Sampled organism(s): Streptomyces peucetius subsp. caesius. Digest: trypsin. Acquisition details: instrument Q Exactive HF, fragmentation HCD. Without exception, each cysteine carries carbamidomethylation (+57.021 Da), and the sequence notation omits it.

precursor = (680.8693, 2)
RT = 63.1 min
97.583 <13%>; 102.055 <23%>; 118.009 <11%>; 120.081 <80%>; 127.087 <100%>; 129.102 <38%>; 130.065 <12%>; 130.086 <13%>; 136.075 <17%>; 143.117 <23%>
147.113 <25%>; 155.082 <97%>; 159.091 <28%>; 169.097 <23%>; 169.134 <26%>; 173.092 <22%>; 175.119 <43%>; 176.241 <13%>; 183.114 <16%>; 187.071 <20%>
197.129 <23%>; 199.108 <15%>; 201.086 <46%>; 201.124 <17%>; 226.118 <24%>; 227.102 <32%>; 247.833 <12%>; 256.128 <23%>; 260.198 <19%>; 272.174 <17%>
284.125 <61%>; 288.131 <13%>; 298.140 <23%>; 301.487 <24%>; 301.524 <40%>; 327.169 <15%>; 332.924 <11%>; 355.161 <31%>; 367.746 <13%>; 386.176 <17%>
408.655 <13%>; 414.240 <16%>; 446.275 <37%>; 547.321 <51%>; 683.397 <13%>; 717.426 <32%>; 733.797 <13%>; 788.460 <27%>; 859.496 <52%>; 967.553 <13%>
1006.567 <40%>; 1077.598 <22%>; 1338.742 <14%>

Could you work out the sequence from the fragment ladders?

A precursor at m/z 680.8693 with charge 2+ means a neutral mass of 1359.724 Da.

The y-ion series, read from the C-terminus, with a start of 19.018 (water plus a proton):
y1 147.113: +128.095 = K
y2 260.198: +113.085 = L/I
y3 446.275: +186.077 = W
y4 547.321: +101.046 = T
y6 717.426: +170.105 = possibly A + V, or G + L/I (order not shown)
y7 788.460: +71.034 = A
y8 859.496: +71.036 = A
y9 1006.567: +147.071 = F
y10 1077.598: +71.031 = A
From the last y ion up to MH+: 283.13 = possibly P + W (order not shown)

For the b series, read from the N-terminus and start from a proton (1.007):
b2 155.082: +154.075 = possibly G + P (order not shown)
b3 284.125: +129.043 = E
b4 355.161: +71.036 = A

From these steps alone: {154.075}EAFAA{170.105}TWLK. L stands for leucine or isoleucine, which have the same mass.

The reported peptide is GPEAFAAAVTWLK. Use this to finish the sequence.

The gap of 154.075 is GP, calculated 154.074.
The gap of 170.105 is AV, calculated 170.106.
The peptide's calculated mass is 1359.719 Da.

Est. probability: 99%
What each peak is: 102.055 imm(E), 120.081 imm(F), 127.087 a_2, 129.102 y_1-H2O, 130.086 y_1-NH3, 147.113 y_1, 155.082 b_2, 159.091 imm(W), 173.092 int EA-CO, 183.114 int VT-H2O, 199.108 int PE-CO, 201.086 int EA, 201.124 int VT, 227.102 int PE, 256.128 a_3, 260.198 y_2, 284.125 b_3, 288.131 int TW, 298.140 int PEA, 355.161 b_4, 446.275 y_3, 547.321 y_4, 717.426 y_6, 788.460 y_7, 859.496 y_8, 1006.567 y_9, 1077.598 y_10